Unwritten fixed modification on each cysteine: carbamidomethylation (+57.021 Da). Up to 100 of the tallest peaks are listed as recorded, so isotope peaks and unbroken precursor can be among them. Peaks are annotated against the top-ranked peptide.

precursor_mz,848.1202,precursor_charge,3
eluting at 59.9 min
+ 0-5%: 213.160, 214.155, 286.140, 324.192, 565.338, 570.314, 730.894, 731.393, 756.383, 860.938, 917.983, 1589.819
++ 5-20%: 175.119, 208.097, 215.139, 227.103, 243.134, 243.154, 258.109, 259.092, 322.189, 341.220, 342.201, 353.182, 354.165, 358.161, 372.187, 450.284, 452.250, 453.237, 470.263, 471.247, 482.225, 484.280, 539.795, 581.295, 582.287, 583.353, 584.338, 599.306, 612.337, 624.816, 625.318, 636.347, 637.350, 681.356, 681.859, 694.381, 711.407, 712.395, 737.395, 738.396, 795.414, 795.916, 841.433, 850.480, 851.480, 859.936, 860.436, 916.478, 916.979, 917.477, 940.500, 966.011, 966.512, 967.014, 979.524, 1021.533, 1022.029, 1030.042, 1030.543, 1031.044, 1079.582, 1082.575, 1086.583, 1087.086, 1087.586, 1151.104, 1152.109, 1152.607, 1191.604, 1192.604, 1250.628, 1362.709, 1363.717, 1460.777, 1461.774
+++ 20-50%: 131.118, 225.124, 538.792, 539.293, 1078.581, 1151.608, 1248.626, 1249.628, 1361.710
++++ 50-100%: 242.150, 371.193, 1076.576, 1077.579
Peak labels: 1076.58 [y9+], 1077.58 [y9+ 13C], 242.15 [b2+], 371.19 [b3+], 1248.63 [y11+], 538.79 [y9++], 1249.63 [y11+ 13C], 539.29 [y9++ 13C], 1151.61 [y20++ 13C], 225.12 [b2-NH3+], 1078.58 [y9+ 13C2], 1361.71 [y12+], 916.98 [y16++ 13C], 737.40 [y6+], 1362.71 [y12+ 13C], 916.48 [y16++], 1151.10 [y20++], 1152.11 [y20++ 13C2], 471.25 [internal VLEE], 353.18 [b3-H2O+], 681.36 [y12++], 636.35 [y5+], 850.48 [y7+], 1250.63 [y11+ 13C2], 966.51 [y17++ 13C], 1030.54 [y18++ 13C], 860.44 [y15++ 13C], 1191.60 [y10+], 470.26 [internal ELQV], 966.01 [y17++], 484.28 [b4+], 258.11 [internal QE], 859.94 [y15++], 624.82 [y11++], 354.17 [b3-NH3+], 539.80 [y9++ 13C2], 967.01 [y17++ 13C2], 1087.09 [y19++ 13C], 711.41 [b6+], 243.13 [internal EL], 1030.04 [y18++], 1086.58 [y19++], 917.48 [y16++ 13C2], 1152.61 [y20++ 13C3], 341.22 [internal LQV], 259.09 [internal EE], 1031.04 [y18++ 13C2], 1363.72 [y12+ 13C2], 738.40 [y6+ 13C], 1087.59 [y19++ 13C2], 1192.60 [y10+ 13C], 227.10 [internal PE], 851.48 [y7+ 13C], 450.28 [y3+], 243.15 [b2+ 13C], 358.16 [internal EEV], 1022.03 [y18-NH3++ 13C], 1460.78 [y13+], 681.86 [y12++ 13C], 612.34 [b5+], 625.32 [y11++ 13C], 584.34 [a5+], 795.41 [y14++], 175.12 [y1+], 1082.58 [b9+], 795.92 [y14++ 13C], 1021.53 [y18-NH3++], 694.38 [b6-NH3+], 322.19 [y2+], 342.20 [internal VLE], 215.14 [internal LT], 979.52 [y8+], 1461.77 [y13+ 13C], 637.35 [y5+ 13C], 1079.58 [y9+ 13C3], 213.16 [internal VL], 286.14 [internal LGD], 730.89 [y13++], 731.39 [y13++ 13C], 917.98 [y16++ 13C3], 1589.82 [y14+], 324.19 [internal VLE-H2O], 860.94 [y15++ 13C2], 214.16 [a2+]
Candidate peptides:
1. LQELQVLEEVLGDPELTGEKFR [0.99]
Molecular formula: C113H184N28O38
Calculated monoisotopic mass: 2541.3326 Da
Explained intensity: 90%
Protein match: Connector enhancer of kinase suppressor of ras 1 (CNKSR1, Q969H4)
Location: 634-655
Protein's organism: Homo sapiens

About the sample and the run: The sample analysed here came from Homo sapiens. Proteolysis was carried out with trypsin. Frag. method: HCD.